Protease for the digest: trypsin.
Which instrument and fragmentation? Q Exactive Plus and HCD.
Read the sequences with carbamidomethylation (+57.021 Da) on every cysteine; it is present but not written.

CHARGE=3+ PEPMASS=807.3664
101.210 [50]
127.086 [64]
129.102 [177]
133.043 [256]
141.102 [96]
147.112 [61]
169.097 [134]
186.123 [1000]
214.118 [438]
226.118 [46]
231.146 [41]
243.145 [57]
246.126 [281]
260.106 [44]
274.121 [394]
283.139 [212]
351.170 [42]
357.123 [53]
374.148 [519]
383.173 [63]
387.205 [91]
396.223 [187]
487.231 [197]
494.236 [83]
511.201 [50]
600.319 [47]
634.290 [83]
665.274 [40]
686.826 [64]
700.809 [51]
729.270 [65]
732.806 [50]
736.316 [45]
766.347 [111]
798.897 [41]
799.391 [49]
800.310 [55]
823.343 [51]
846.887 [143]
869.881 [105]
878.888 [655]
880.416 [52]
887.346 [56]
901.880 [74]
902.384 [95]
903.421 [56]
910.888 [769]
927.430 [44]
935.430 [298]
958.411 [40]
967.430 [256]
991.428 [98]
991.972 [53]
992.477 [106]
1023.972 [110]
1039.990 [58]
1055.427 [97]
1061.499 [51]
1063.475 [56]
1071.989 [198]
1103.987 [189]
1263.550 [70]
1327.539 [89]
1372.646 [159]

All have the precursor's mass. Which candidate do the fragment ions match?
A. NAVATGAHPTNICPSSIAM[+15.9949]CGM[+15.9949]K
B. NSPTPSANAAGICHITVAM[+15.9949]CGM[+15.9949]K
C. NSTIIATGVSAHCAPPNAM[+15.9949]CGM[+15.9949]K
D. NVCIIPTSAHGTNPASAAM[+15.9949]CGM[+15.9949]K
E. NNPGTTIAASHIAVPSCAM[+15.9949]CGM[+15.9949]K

NVCIIPTSAHGTNPASAAM[+15.9949]CGM[+15.9949]K (D). Compare the matched b and y ions: 4 for A, 5 for B, 5 for C, 17 for D and 5 for E.

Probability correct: 99%
Identified fragments: 129.102 y1-H2O, 133.043 immonium C(cam), 141.102 PA-CO internal, 147.112 y1, 169.097 PA internal, 186.123 a2, 214.118 b2, 246.126 CI-CO internal, 260.106 VC internal, 274.121 CI internal, 283.139 NPA internal, 351.170 y3, 357.123 b3-NH3, 374.148 b3, 387.205 CII internal, 487.231 b4, 494.236 PTSAH internal, 511.201 y4, 600.319 b5, 665.274 y6-CH4SO, 700.809 y14-CH4SO 2+, 729.270 y6, 732.806 y14 2+, 800.310 y7, 823.343 y8-CH4SO, 878.888 y18-CH4SO 2+, 887.346 y8, 901.880 y18-H2O 2+, 902.384 y18-NH3 2+, 910.888 y18 2+, 935.430 y19-CH4SO 2+, 967.430 y19 2+, 991.428 y10-CH4SO, 991.972 y20-CH4SO 2+, 992.477 y20-CH4SO 2+ isotope, 1023.972 y20 2+, 1055.427 y10, 1071.989 y21-CH4SO 2+, 1103.987 y21 2+, 1263.550 y13-CH4SO, 1327.539 y13